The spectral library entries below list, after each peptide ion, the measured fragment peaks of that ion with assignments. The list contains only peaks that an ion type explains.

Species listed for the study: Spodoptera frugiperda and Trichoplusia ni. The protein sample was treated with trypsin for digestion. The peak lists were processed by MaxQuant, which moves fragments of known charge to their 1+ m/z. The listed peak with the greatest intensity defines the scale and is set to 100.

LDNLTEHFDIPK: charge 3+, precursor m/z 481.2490
110.072  28 immonium H; 120.081  15 immonium F; 129.102  38 y1-H2O; 130.086  15 y1-NH3; 147.113  35 y1; 200.139  27 NL-CO internal; 201.124  31 a2; 202.082  5 DN-CO internal; 215.139  4 LT internal; 226.155  26 y2-H2O;
228.134  8 NL internal; 229.118  20 b2; 230.077  43 DN internal; 244.166  100 y2; 249.099  5 EH-H2O internal; 267.109  6 EH internal; 285.135  6 HF internal; 343.160  10 b3; 357.250  16 y3; 368.156  9 TEH internal;
400.162  23 HFD internal; 472.278  6 y4; 513.246  15 HFDI internal; 529.203  11 EHFD internal; 619.345  11 y5; 756.403  25 y6; 885.447  7 y7; 970.463  4 b8; 986.493  22 y8; 1057.496  4 a9;
1085.492  8 b9; 1099.578  5 y9
Probability correct: 0.99

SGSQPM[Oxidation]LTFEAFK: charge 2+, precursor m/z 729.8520
117.066  20 a2; 120.081  75 immonium F; 129.102  100 y1-H2O; 130.086  42 y1-NH3; 145.061  77 b2; 147.113  75 y1; 214.083  36 b3-H2O; 232.093  22 b3; 277.155  34 y2-NH3; 294.182  33 y2;
342.141  20 b4-H2O; 348.153  17 FEA internal; 358.179  15 PM[Oxidation]L internal; 365.222  32 y3; 641.331  25 y5; 742.377  38 y6; 855.463  23 y7; 1035.552  84 y9-CH4SO; 1099.547  70 y9
Probability correct: 0.99

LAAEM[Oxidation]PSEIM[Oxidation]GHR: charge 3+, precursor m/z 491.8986
110.072  100 immonium H; 157.134  70 a2; 175.119  70 y1; 185.129  53 b2; 272.124  23 AAE internal; 348.122  11 AEM[Oxidation] internal; 369.198  26 y3; 452.237  21 y4-CH4SO; 516.233  21 y4; 565.322  16 y5-CH4SO;
629.322  16 y5; 694.363  15 y6-CH4SO; 758.366  11 y6; 781.395  15 y7-CH4SO; 845.379  10 b8; 878.448  87 y8-CH4SO; 924.435  10 y8-H2O; 942.447  88 y8; 1025.485  18 y9-CH4SO
Probability correct: 0.99

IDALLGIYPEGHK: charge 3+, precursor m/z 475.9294
110.071  9 immonium H; 129.102  6 y1-H2O; 130.086  3 y1-NH3; 136.076  100 immonium Y; 143.118  6 LG-CO internal; 147.113  5 y1; 157.133  14 AL-CO internal; 159.076  5 DA-CO internal; 167.093  6 GH-CO internal; 171.113  4 LG internal;
185.128  11 AL internal; 187.071  19 DA internal; 195.088  12 GH internal; 199.180  6 LL-CO internal; 201.123  12 a2; 227.175  3 LL internal; 229.118  20 b2; 266.161  7 y2-H2O; 272.160  4 a3; 284.172  7 y2;
284.198  7 LLG internal; 300.155  37 b3; 323.183  4 y3-H2O; 324.130  3 EGH internal; 341.193  21 y3; 355.234  5 ALLG internal; 413.239  7 b4; 421.182  14 PEGH internal; 549.277  19 y5-H2O; 555.349  5 a6;
567.288  82 y5; 583.344  8 b6; 712.340  6 y6-H2O; 730.351  32 y6; 843.434  4 y7; 900.456  27 y8; 1013.541  11 y9
Probability correct: 0.99

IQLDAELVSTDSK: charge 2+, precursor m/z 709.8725
129.102  30 y1-H2O; 130.087  13 y1-NH3; 147.113  23 y1; 159.077  7 DA-CO internal; 187.072  12 DA internal; 189.087  8 ST internal; 201.087  12 AE internal; 201.124  10 LD-CO internal; 214.155  14 a2; 217.082  7 TD internal;
225.123  37 b2-NH3; 229.118  8 LD internal; 234.145  29 y2; 242.150  100 b2; 314.172  9 AEL internal; 316.115  23 DAE internal; 349.172  10 y3; 429.198  30 LDAE internal; 450.220  17 y4; 519.243  6 y5-H2O;
537.251  65 y5; 636.321  30 y6; 644.329  9 y12-H2O++; 749.404  27 y7; 878.447  13 y8; 949.487  19 y9; 1064.513  30 y10; 1159.581  6 y11-H2O; 1177.597  45 y11
Probability correct: 0.99